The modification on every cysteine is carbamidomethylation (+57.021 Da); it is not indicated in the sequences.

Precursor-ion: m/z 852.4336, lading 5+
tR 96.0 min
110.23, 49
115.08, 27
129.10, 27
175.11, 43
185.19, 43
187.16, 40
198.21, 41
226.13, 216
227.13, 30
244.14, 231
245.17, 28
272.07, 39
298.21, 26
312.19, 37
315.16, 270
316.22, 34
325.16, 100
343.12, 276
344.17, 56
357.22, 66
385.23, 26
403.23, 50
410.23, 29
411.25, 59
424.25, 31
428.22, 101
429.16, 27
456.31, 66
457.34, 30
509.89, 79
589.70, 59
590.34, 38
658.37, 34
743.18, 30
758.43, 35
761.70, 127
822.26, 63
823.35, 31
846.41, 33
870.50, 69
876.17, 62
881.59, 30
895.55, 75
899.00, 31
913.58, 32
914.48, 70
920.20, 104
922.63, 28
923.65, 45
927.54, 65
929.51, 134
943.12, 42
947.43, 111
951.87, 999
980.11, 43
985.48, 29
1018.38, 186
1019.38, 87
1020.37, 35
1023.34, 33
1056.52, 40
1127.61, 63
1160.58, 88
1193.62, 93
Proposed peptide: AGDVIPQVVNVVLSERPEETRPIVFPTHCPVCGSDVER [99%]
Molecular formula: C184H297N53O59S2; Error: +0.1 ppm; Share of listed intensity explained: 57%; Cleavages seen: 11 of 37; Neutral mass: 4257.132 Da; Residues the ladder does not order: A1-G2, P6-E18, E19-T27, P30-V31, C32-D35, V36-E37
Interpreted peaks: y1+ (175.11); y3+ (403.23); y7+ (822.26); y9+ (1018.38); y10++ (589.70); y11++ (658.37); b2+ (129.10); b3+ (244.14); b4+ (343.12); b5+ (456.31); b18++ (951.87); y3-H2O+ (385.23); b3-H2O+ (226.13); b4-H2O+ (325.16); a4+ (315.16); a5+ (428.22); y30+++ or y10-H2O+ (1160.58); y7+ isotope (823.35); y9+ isotope (1019.38)

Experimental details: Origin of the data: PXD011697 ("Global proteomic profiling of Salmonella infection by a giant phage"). The sample under study is from Salmonella phage SPN3US. Conditions of this sample: material: cells; medium: M9CA medium with glucose. Digestion enzyme: trypsin. Instrument of acquisition: Orbitrap Fusion Lumos. Fragments were measured at unit resolution, so match them within 0.5 m/z.